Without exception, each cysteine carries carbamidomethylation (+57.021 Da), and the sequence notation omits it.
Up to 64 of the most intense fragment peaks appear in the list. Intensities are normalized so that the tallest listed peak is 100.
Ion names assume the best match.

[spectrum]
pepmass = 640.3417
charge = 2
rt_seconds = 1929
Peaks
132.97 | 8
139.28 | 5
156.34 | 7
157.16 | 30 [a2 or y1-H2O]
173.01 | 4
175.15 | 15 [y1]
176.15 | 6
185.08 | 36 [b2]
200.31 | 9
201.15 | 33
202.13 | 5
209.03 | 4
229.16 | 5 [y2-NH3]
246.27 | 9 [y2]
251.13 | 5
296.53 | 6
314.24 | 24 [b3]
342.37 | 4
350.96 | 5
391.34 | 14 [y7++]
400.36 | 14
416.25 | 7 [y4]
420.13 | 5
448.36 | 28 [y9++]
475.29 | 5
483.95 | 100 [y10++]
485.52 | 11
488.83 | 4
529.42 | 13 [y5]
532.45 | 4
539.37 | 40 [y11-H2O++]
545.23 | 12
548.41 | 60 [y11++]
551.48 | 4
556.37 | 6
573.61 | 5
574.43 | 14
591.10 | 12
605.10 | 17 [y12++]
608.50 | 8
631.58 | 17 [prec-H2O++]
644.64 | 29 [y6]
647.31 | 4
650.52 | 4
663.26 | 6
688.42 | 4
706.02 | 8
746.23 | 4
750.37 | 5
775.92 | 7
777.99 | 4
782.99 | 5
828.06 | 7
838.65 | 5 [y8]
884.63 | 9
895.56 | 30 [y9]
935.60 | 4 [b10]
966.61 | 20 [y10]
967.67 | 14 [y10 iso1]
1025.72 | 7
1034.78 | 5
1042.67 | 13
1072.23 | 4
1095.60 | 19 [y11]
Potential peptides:
1. ALEAGGHDLAVAR [firm, 99%]
Formula: C54H90N18O18; Theoretical neutral mass: 1278.6680 Da; Precursor error: +0.6 ppm; Explained intensity: 64%; Backbone bonds with an ion: 12 of 12; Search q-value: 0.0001

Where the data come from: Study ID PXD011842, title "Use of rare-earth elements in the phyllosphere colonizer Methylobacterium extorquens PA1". The material is from Methylorubrum extorquens PA1. Conditions of this sample: strain: PA1; material: bacterial cells. Proteins were digested with trypsin. Mass spectrometer Orbitrap Fusion, fragmentation HCD. Fragment masses are of low resolution, good to about 0.5 m/z.